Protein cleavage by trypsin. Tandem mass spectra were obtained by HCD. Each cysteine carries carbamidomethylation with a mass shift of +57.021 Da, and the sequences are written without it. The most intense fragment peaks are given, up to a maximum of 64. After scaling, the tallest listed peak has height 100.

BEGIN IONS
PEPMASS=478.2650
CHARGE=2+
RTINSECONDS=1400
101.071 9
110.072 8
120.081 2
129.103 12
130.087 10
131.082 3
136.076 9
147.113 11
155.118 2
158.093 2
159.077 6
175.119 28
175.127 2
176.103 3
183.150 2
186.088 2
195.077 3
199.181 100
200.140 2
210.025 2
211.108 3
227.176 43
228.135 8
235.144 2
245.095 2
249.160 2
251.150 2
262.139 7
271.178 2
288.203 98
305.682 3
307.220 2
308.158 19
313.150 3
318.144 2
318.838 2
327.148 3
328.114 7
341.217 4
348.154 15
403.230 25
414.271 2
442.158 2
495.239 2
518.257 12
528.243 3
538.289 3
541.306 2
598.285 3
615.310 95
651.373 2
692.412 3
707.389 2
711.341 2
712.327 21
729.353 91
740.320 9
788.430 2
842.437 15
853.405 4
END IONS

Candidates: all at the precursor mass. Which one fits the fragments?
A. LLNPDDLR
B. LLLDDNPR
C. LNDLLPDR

Answer: A, LLNPDDLR. Matched b and y ions stand at 10 for A, 4 for B and 3 for C.

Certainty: 99%
Annotation: 175.119 is y1, 288.203 is y2, 403.230 is y3, 518.257 is y4, 615.310 is y5, 308.158 is y5²⁺, 729.353 is y6, 842.437 is y7, 227.176 is b2, 341.217 is b3, 158.093 is y1-NH3, 271.178 is y2-NH3, 598.285 is y5-NH3, 711.341 is y6-H2O, 712.327 is y6-NH3, 199.181 is a2, 200.140 is LN-CO internal, 228.135 is LN internal, 328.114 is PDD internal, 442.158 is NPDD internal